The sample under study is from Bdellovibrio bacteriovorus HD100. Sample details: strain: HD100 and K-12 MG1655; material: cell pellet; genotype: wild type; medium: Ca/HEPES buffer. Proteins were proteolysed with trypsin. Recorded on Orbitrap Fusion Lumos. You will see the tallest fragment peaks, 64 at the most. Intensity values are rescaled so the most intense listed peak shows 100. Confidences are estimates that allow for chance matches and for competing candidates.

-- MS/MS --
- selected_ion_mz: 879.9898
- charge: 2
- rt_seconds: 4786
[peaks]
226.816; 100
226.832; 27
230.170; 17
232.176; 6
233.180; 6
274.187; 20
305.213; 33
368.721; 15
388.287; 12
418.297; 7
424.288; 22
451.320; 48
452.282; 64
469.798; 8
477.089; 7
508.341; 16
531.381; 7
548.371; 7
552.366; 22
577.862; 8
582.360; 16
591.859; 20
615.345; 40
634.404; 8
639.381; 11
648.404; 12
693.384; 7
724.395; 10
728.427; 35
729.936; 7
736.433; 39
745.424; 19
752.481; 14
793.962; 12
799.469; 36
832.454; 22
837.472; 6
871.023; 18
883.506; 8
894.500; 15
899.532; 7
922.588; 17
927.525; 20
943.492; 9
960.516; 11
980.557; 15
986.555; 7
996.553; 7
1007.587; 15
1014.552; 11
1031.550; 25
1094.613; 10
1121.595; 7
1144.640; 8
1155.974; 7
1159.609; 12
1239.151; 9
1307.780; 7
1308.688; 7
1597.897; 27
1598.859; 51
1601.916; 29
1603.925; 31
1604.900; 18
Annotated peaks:
451.320 → y1
582.360 → y2
745.424 → y3
832.454 → y4
960.516 → y5
1031.550 → y6
1144.640 → y7
452.282 → b1
615.345 → b2
728.427 → b3
799.469 → b4
927.525 → b5
1014.552 → b6
943.492 → y5-NH3
996.553 → b6-H2O
1159.609 → b7-H2O
424.288 → a1
899.532 → a5
986.555 → a6
305.213 → whole tag
Match: (tmtpro)-FYLAQSYMK(tmtpro) (almost certain)
Modified residues: a TMTpro tag on the N-terminus and a TMTpro tag on K9; Monoisotopic mass: 1757.9672 Da; Mass error: -1.2 ppm; Explained intensity: 39%; Bonds covered: 8 of 8; Residues whose order the peaks leave open: none
Probable co-eluting peptide: (tmtpro)-SNK(tmtpro)PFIYQAPFPMGK(tmtpro)/3 at m/z 879.84, with y2 508.341, y3 639.381, y4 736.433, y5 883.506, y6 980.557